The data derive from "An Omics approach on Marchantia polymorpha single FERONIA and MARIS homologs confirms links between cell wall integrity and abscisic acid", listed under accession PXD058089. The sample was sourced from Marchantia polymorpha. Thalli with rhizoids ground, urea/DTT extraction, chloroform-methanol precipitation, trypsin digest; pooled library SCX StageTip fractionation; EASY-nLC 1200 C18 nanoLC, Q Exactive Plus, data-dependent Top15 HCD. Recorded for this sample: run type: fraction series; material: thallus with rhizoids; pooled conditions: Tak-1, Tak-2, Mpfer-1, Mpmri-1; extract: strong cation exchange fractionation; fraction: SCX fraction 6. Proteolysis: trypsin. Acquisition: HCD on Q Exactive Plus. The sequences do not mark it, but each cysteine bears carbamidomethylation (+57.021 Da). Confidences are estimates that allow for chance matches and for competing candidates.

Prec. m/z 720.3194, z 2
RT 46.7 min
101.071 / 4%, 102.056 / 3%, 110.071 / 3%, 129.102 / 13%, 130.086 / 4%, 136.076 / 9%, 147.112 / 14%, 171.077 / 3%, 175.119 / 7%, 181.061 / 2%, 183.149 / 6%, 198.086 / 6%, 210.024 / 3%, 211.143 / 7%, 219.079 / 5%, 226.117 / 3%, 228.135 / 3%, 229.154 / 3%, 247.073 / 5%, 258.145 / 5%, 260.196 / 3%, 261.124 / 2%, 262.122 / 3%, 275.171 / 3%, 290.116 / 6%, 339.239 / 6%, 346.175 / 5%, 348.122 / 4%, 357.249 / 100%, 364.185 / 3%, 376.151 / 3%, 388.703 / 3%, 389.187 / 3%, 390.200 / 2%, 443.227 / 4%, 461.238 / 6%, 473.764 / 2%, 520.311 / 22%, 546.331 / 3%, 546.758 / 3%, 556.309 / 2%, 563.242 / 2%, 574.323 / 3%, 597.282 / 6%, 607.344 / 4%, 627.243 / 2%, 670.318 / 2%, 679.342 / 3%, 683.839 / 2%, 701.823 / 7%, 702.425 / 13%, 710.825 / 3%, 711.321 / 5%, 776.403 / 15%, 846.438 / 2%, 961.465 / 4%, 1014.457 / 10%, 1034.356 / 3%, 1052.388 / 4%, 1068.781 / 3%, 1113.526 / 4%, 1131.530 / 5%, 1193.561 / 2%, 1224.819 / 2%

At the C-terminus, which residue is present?
The residue is lysine (K).

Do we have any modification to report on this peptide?
No modification to report.

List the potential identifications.
DMTMDHGTYLQK, almost certain, 99%

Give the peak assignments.
147.11 [y(1)]; 129.10 [y(1)-H2O]; 136.08 [Imm-Y]; 597.28 [y(10)^2]; 258.15 [y(2)-NH3]; 247.07 [b(2)]; 219.08 [a(2)]; 711.32 [precursor-H2O^2]; 130.09 [y(1)-NH3]; 1052.39 [b(9)]; 348.12 [b(3)]; 961.47 [y(8)]; 101.07 [Imm-Q]; 1034.36 [b(9)-H2O]; 275.17 [y(2)]; 546.76 [y(9)^2]; 110.07 [Imm-H]; 846.44 [y(7)]; 1193.56 [y(10)]

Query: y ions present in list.
y1, y2, y7, y8, y9 and y10.

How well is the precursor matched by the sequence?
Error +1.5 ppm vs. calculated m/z 720.3183.

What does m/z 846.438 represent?
It is y(7) at m/z 846.438: the last 7 residues (HGTYLQK), charge 1+.

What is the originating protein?
Glycosyltransferase (AXG93_523s1000, A0A176VW66), residues 220 to 231 (shared; other genes: 1).